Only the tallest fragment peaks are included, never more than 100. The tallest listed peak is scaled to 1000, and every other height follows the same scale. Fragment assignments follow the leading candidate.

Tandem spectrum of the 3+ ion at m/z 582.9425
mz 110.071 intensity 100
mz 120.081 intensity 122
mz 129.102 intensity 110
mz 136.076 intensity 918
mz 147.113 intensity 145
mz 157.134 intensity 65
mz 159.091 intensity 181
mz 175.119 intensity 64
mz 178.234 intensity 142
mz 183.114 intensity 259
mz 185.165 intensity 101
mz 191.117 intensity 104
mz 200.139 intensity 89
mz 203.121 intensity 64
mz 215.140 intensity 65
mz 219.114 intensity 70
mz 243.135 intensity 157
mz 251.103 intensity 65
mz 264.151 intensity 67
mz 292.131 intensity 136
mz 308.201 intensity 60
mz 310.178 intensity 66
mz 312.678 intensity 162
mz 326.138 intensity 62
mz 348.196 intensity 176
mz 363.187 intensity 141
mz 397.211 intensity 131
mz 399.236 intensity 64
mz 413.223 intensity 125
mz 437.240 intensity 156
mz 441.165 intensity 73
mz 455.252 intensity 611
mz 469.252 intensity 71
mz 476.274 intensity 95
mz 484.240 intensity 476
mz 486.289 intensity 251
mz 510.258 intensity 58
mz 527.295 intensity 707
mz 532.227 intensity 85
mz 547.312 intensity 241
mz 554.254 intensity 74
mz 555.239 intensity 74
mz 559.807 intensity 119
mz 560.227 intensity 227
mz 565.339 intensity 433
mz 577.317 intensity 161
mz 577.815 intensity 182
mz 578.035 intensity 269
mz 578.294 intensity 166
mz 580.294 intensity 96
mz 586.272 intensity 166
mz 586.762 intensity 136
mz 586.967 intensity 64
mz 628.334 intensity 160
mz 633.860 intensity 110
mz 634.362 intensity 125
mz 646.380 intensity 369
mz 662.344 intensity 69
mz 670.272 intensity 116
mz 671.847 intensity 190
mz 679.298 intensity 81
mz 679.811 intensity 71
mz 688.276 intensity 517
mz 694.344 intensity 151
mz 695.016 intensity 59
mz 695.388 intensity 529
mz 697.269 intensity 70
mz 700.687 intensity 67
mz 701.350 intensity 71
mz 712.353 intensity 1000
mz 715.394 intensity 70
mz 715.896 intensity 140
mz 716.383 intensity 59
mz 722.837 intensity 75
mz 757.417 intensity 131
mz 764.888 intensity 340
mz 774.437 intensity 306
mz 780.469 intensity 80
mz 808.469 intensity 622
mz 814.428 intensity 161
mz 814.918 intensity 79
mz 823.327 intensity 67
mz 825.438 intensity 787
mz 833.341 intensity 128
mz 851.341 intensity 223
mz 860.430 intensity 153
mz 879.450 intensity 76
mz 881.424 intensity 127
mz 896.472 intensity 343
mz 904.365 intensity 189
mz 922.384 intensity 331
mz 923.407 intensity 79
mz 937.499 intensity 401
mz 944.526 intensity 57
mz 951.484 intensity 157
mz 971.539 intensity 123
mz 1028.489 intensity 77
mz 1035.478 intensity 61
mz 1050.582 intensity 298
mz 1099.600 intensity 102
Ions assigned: a2 = 129.102, imm(Y) = 136.076, y1 = 147.113, y2 = 310.178, y3 = 397.211, y7^2+ = 413.223, y4 = 484.240, b6-H2O = 555.239, b7-H2O = 670.272, b7 = 688.276, y6-H2O = 694.344, y6 = 712.353, y7 = 825.438, b8-H2O = 833.341, b8 = 851.341, y8-NH3 = 879.450, y8 = 896.472, b9-H2O = 904.365, b9 = 922.384, b10 = 1035.478
Possible sequences:
- VGSEAEDYALEVSSYK (secure, 99%)
Modifications: none
Monoisotopic mass: 1745.7996 Da
Matched intensity: 32%
Bond coverage: 8 of 15
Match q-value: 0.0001
Neutral mass: 1745.806 Da
Stretches of unproven order: V1-D7, E11-V12
Likely interfering peptide: RLEQPALYQVALSEK (3+, m/z 582.33): y3 = 363.187, b3 = 399.236, y4 = 476.274, b4 = 527.295, y5 = 547.312, y6 = 646.380, b6 = 695.388, y7 = 774.437, b7 = 808.469, y8 = 937.499, b8 = 971.539, y9 = 1050.582, b9 = 1099.600

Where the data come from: Protease used: trypsin. The mass spectrometer used was Orbitrap Fusion Lumos, with HCD as the fragmentation method.